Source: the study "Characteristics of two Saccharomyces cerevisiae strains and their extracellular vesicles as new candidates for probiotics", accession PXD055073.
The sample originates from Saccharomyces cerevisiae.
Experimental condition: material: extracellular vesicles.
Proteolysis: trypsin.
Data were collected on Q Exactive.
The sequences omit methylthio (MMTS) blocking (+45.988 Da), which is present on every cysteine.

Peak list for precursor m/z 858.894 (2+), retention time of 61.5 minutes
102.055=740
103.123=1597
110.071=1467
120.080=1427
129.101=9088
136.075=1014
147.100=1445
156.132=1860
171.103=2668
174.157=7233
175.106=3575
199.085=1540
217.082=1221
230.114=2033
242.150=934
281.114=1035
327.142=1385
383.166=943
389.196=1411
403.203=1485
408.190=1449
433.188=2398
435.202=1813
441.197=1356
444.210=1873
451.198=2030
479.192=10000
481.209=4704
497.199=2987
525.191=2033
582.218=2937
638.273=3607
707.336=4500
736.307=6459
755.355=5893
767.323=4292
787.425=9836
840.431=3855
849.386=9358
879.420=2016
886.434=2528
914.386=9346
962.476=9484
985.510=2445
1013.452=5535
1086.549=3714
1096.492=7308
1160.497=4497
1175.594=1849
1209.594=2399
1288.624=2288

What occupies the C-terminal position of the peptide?
Arginine, written R.

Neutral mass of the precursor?
The expression (m/z − 1.00728) × 2 evaluates to 1715.773 Da.

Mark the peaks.
525.191 (y4); 638.273 (y5); 767.323 (y6); 914.386 (y7); 1013.452 (y8); 1160.497 (y9); 242.150 (b3); 444.210 (b5); 1096.492 (y9-CH4SO); 102.055 (Imm-E); 120.080 (Imm-F)

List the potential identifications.
LGASDIM(+15.99)VFEISNCR (confident)

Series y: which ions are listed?
y4, y5, y6, y7, y8 and y9.

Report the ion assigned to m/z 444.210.
The signal at m/z 444.210 corresponds to b5, namely the first 5 residues (LGASD), charge 1+.